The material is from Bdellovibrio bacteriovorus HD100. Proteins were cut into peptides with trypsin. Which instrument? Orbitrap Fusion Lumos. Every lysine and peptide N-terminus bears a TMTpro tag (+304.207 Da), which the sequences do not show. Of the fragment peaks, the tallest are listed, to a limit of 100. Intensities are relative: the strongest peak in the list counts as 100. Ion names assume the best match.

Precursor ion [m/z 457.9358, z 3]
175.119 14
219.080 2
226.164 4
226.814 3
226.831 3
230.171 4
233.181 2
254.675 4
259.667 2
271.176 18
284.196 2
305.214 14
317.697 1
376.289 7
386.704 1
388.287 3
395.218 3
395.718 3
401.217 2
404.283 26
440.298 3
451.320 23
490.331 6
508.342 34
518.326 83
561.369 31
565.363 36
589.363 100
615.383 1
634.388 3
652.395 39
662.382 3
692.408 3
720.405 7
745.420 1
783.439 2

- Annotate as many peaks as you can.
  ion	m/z
y1 +K	451.320
y1++	226.164
y2 +G	508.342
y2++	254.675
y3 +G	565.363
y4 +S	652.395
y5 +M	783.439
b1 +V	404.283
b2 +N	518.326
b3 +A	589.363
b4 +M	720.405
y4-H2O	634.388
y4-H2O++	317.697
a1	376.289
a2	490.331
a3	561.369
a4	692.408
int. MS	219.080
tag ion	305.214

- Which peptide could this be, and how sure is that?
  VNAMSGGK [0.99]

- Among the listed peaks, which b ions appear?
  b1, b2, b3 and b4.

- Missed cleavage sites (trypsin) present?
  It has none.

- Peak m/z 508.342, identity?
  m/z 508.342, ion y2, the last 2 residues (GK), charge 1+.